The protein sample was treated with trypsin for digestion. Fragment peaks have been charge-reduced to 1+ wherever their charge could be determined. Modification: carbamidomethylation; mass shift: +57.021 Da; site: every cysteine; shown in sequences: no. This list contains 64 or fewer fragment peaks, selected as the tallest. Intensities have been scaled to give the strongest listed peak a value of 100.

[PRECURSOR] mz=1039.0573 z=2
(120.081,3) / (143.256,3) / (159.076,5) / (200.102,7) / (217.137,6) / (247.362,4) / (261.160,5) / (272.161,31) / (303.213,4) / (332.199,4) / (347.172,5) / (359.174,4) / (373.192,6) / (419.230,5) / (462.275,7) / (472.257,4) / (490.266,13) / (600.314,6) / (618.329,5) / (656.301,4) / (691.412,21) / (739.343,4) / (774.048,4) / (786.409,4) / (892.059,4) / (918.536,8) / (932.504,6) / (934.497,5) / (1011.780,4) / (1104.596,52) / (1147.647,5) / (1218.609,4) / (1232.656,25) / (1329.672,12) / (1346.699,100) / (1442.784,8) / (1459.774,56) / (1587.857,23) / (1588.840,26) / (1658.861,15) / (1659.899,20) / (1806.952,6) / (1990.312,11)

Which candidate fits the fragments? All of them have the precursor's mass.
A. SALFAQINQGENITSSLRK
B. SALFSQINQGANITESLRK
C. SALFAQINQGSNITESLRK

A
Matched b and y fragment ions: 14 for A, 5 for B and 12 for C.

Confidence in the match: 99%
Peaks accounted for: 120.08 -> F immonium; 159.08 -> b2; 200.10 -> internal-AQ; 261.16 -> internal-LF; 272.16 -> b3; 303.21 -> y2; 332.20 -> internal-ALF; 347.17 -> internal-FAQ; 419.23 -> b4; 472.26 -> b5-H2O; 490.27 -> b5; 600.31 -> b6-H2O; 618.33 -> b6; 691.41 -> y6; 918.54 -> y8; 1104.60 -> y10; 1232.66 -> y11; 1329.67 -> y12-NH3; 1346.70 -> y12; 1442.78 -> y13-NH3; 1459.77 -> y13; 1587.86 -> y14; 1658.86 -> y15